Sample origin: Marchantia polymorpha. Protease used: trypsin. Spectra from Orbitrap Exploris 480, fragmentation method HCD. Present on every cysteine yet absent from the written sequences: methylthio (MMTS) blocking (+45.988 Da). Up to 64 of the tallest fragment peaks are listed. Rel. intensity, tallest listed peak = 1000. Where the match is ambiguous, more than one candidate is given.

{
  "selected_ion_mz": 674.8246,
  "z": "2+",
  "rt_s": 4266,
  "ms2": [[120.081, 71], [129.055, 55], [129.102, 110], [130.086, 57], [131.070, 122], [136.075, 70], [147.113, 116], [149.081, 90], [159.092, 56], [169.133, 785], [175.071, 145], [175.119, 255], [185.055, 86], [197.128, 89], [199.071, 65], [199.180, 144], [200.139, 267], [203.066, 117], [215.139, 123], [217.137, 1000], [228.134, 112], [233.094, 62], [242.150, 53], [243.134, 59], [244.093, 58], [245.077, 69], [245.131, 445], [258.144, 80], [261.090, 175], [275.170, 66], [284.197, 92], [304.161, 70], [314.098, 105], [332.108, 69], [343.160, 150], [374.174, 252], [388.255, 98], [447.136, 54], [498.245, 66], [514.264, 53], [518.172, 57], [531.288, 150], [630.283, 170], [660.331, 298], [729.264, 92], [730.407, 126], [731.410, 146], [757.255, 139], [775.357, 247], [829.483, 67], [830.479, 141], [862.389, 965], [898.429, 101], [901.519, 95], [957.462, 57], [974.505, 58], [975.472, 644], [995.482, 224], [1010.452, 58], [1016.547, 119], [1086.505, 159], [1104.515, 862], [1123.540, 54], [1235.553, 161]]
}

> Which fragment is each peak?
int SD-CO: 175.07
y1: 175.12
int SD-H2O: 185.06
int NL-CO: 200.14
int SD: 203.07
int EL-CO: 215.14
a2: 217.14
int NL: 228.13
int ME-CO: 233.09
int EL: 243.13
int EN: 244.09
int DE: 245.08
b2: 245.13
int ME: 261.09
y2: 304.16
int SDE-H2O: 314.10
int SDE: 332.11
b3: 374.17
y4-NH3: 514.26
y4: 531.29
y5: 660.33
y6: 775.36
y7: 862.39
y8-H2O: 957.46
y8: 975.47
y9-H2O: 1086.51
y9: 1104.52
y10: 1235.55

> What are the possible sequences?
LMELSDENLER
Estimated probability: 99%
Other contenders: none

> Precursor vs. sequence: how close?
The theoretical value, m/z 674.8243, yields a relative error of +0.5 ppm.

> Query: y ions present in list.
y1, y2, y4, y5, y6, y7, y8, y9 and y10.

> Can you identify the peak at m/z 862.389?
What appears at m/z 862.389 is y7, namely the last 7 residues (SDENLER), charge 1+.

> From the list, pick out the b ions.
b2 and b3.